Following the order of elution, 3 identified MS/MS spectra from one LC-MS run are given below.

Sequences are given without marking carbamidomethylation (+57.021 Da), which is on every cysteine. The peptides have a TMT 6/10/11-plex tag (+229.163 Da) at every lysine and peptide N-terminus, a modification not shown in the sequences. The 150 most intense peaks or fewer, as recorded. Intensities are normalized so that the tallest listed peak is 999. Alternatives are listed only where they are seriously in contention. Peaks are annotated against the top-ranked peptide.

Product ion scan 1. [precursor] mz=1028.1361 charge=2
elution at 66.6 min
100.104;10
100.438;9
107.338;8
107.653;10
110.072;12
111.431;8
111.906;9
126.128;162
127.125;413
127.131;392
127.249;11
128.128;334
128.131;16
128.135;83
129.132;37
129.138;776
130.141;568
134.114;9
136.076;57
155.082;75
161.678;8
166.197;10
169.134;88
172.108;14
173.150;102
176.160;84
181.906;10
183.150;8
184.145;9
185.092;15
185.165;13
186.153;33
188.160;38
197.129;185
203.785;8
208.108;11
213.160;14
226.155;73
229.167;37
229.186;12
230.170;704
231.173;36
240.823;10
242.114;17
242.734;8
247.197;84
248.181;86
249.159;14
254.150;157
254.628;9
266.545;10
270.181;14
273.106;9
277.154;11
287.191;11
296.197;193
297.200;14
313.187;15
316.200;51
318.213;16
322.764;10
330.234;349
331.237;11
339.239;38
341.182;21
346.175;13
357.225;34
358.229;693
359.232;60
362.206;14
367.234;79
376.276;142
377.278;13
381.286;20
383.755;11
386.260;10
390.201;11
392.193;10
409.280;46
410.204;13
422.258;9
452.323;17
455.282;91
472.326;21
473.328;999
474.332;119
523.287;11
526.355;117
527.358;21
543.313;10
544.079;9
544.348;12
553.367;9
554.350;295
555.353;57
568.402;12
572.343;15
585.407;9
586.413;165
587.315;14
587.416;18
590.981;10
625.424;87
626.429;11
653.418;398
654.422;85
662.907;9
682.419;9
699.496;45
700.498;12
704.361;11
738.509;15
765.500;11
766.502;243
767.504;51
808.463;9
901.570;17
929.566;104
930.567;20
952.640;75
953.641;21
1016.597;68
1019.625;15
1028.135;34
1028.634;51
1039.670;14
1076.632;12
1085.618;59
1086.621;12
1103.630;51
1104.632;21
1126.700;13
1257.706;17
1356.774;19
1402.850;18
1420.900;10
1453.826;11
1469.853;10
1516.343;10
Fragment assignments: 126.128 -> reporter ion; 127.125 -> reporter ion; 127.131 -> reporter ion; 128.128 -> reporter ion; 128.131 -> reporter ion; 128.135 -> reporter ion; 129.132 -> reporter ion; 129.138 -> reporter ion; 130.141 -> reporter ion; 136.076 -> imm Y; 155.082 -> int(PG); 169.134 -> int(PV-CO); 185.092 -> int(SP); 185.165 -> int(VI-CO); 197.129 -> int(PV); 213.160 -> int(VI); 230.170 -> intact tag; 231.173 -> intact tag isotope; 242.114 -> int(SPG); 249.159 -> int(IY-CO); 254.150 -> int(PGV); 270.181 -> int(GVI); 277.154 -> int(IY); 296.197 -> int(PVV); 297.200 -> int(PVV) isotope; 330.234 -> a1; 331.237 -> a1 isotope; 341.182 -> int(SPGV); 358.229 -> b1; 359.232 -> b1 isotope; 367.234 -> int(PGVI); 376.276 -> y1; 377.278 -> y1 isotope; 409.280 -> int(PVVI); 455.282 -> b2; 473.328 -> y2; 474.332 -> y2 isotope; 526.355 -> a3; 527.358 -> a3 isotope; 554.350 -> b3; 555.353 -> b3 isotope; 568.402 -> y3-H2O; 572.343 -> int(PVVIY); 586.413 -> y3; 587.416 -> y3 isotope; 625.424 -> a4; 626.429 -> a4 isotope; 653.418 -> b4; 654.422 -> b4 isotope; 699.496 -> y4; 700.498 -> y4 isotope; 738.509 -> a5; 766.502 -> b5; 767.504 -> b5 isotope; 901.570 -> a6; 929.566 -> b6; 930.567 -> b6 isotope; 952.640 -> y7; 953.641 -> y7 isotope; 1016.597 -> b7; 1019.625 -> p-NH3 2+; 1028.135 -> p 2+; 1028.634 -> p 2+ isotope; 1039.670 -> y8; 1085.618 -> b8-H2O; 1086.621 -> b8-H2O isotope; 1103.630 -> b8; 1104.632 -> b8 isotope; 1126.700 -> y9; 1257.706 -> b10; 1356.774 -> b11; 1402.850 -> y11; 1469.853 -> b12
Likeliest peptide: QPVVIYSSPGVILPK (confidence 0.99)
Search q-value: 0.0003

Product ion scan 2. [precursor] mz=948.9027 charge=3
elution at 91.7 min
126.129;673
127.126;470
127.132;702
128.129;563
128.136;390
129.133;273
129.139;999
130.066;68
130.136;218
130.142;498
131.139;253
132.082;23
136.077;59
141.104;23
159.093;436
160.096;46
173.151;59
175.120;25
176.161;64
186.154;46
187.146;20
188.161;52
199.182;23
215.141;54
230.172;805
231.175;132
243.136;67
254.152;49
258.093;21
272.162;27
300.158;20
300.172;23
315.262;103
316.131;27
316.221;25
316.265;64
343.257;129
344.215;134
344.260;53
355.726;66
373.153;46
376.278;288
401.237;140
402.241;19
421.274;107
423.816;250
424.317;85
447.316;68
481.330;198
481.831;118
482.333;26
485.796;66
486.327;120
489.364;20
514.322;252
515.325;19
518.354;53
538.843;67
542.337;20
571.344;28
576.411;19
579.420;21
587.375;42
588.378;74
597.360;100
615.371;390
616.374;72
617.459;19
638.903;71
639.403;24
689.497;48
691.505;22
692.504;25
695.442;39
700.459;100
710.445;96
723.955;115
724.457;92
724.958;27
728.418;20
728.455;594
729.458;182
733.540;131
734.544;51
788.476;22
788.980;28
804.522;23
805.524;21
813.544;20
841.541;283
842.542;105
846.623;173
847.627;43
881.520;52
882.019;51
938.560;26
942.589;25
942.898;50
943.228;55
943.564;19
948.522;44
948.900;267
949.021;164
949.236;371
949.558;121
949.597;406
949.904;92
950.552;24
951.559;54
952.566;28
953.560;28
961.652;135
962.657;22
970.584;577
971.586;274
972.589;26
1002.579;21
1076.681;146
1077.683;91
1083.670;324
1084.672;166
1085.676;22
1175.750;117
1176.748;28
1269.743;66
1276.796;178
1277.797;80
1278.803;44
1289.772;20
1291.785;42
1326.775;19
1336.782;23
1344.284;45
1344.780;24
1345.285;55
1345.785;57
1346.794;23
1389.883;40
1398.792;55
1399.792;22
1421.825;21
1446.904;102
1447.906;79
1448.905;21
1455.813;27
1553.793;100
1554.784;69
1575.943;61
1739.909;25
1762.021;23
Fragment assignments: 126.129 -> reporter ion; 127.126 -> reporter ion; 127.132 -> reporter ion; 128.129 -> reporter ion; 128.136 -> reporter ion; 129.133 -> reporter ion; 129.139 -> reporter ion; 130.136 -> reporter ion; 130.142 -> reporter ion; 131.139 -> reporter ion; 159.093 -> imm W; 160.096 -> imm W isotope; 187.146 -> int(LT-CO); 215.141 -> int(LT); 230.172 -> intact tag; 231.175 -> intact tag isotope; 243.136 -> int(IE); 254.152 -> int(GLT-H2O); 272.162 -> int(GLT); 300.158 -> int(EGL); 300.172 -> int(LW); 316.131 -> int(WE); 316.221 -> a1; 344.215 -> b1; 373.153 -> int(WEG); 376.278 -> y1; 401.237 -> b2; 402.241 -> b2 isotope; 423.816 -> y3 2+; 424.317 -> y3 2+ isotope; 481.330 -> y4 2+; 481.831 -> y4 2+ isotope; 482.333 -> y4 2+ 2nd isotope; 486.327 -> a3; 514.322 -> b3; 515.325 -> b3 isotope; 538.843 -> y5 2+; 587.375 -> a4; 588.378 -> y6 2+; 597.360 -> b4-H2O; 615.371 -> b4; 616.374 -> b4 isotope; 638.903 -> y7 2+; 639.403 -> y7 2+ isotope; 695.442 -> y8 2+; 700.459 -> a5; 710.445 -> b5-H2O; 723.955 -> y9 2+; 724.457 -> y9 2+ isotope; 724.958 -> y9 2+ 2nd isotope; 728.455 -> b5; 729.458 -> b5 isotope; 733.540 -> y2; 734.544 -> y2 isotope; 788.476 -> y10 2+; 788.980 -> y10 2+ isotope; 813.544 -> a6; 841.541 -> b6; 842.542 -> b6 isotope; 846.623 -> y3; 847.627 -> y3 isotope; 881.520 -> y11 2+; 882.019 -> y11 2+ isotope; 942.589 -> a7; 942.898 -> p-H2O 3+; 943.228 -> p-H2O 3+ isotope; 943.564 -> p-H2O 3+ 2nd isotope; 948.900 -> p 3+; 949.236 -> p 3+ isotope; 953.560 -> b7-NH3; 961.652 -> y4; 962.657 -> y4 isotope; 970.584 -> b7; 971.586 -> b7 isotope; 972.589 -> b7 2nd isotope; 1002.579 -> y13 2+; 1076.681 -> y5; 1077.683 -> y5 isotope; 1083.670 -> b8; 1084.672 -> b8 isotope; 1085.676 -> b8 2nd isotope; 1175.750 -> y6; 1176.748 -> y6 isotope; 1269.743 -> b9; 1276.796 -> y7; 1277.797 -> y7 isotope; 1278.803 -> y7 2nd isotope; 1389.883 -> y8; 1398.792 -> b10; 1399.792 -> b10 isotope; 1446.904 -> y9; 1447.906 -> y9 isotope; 1448.905 -> y9 2nd isotope; 1455.813 -> b11; 1575.943 -> y10; 1762.021 -> y11
Likeliest peptide: NGLTLIELWEGLTVDDIKK (confidence 0.90)
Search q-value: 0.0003

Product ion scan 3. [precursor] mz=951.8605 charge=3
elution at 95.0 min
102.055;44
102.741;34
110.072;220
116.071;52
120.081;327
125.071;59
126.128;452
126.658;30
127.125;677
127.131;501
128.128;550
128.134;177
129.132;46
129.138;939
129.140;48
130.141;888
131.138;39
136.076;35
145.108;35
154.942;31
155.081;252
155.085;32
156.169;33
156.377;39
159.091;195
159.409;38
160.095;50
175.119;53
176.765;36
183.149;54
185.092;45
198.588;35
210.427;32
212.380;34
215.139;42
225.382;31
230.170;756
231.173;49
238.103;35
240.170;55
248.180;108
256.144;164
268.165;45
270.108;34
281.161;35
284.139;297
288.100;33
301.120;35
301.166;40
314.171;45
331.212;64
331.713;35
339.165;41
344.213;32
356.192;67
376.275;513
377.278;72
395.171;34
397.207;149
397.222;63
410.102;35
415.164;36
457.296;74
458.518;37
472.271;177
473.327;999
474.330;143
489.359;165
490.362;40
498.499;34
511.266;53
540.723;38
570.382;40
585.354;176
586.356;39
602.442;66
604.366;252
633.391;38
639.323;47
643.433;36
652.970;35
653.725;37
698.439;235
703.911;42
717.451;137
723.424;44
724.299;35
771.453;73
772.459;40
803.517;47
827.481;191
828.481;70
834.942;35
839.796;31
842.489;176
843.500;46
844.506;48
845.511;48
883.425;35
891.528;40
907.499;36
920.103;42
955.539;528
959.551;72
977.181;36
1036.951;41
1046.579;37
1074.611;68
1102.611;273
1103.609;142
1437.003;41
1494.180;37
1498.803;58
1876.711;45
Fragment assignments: 102.055 -> imm E; 120.081 -> imm F; 126.128 -> reporter ion; 127.125 -> reporter ion; 127.131 -> reporter ion; 128.128 -> reporter ion; 128.134 -> reporter ion; 129.132 -> reporter ion; 129.138 -> reporter ion; 129.140 -> reporter ion; 130.141 -> reporter ion; 131.138 -> reporter ion; 155.081 -> int(PG); 159.091 -> imm W; 160.095 -> imm W isotope; 230.170 -> intact tag; 231.173 -> intact tag isotope; 256.144 -> int(PW-CO); 268.165 -> int(PGI); 284.139 -> int(PW); 344.213 -> b1; 356.192 -> int(LNQ); 376.275 -> y1; 377.278 -> y1 isotope; 397.207 -> int(PGIE); 397.222 -> int(PWL); 472.271 -> b2; 473.327 -> y2; 474.330 -> y2 isotope; 511.266 -> int(PWLN); 585.354 -> b3; 586.356 -> y3-H2O; 604.366 -> y3; 639.323 -> int(PWLNQ); 698.439 -> b4; 717.451 -> y4; 827.481 -> b5; 828.481 -> b5 isotope; 845.511 -> y5; 955.539 -> b6; 959.551 -> y6; 1074.611 -> a7; 1102.611 -> b7; 1103.609 -> b7 isotope; 1498.803 -> b11
Likeliest peptide: NQLLEQFPGIEPWLNQIMPK (confidence 0.99)
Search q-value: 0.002

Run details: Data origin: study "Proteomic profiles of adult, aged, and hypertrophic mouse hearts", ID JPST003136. Source species: Mus musculus. Left ventricles homogenized and sonicated, trypsin digested, TMT 10-plex labelled, high-pH reversed-phase fractionated; nanoLC on Easy-nLC, 120 min gradient, Q-Exactive HF DDA top 15. The digest was prepared with trypsin. The method of fragmentation was HCD.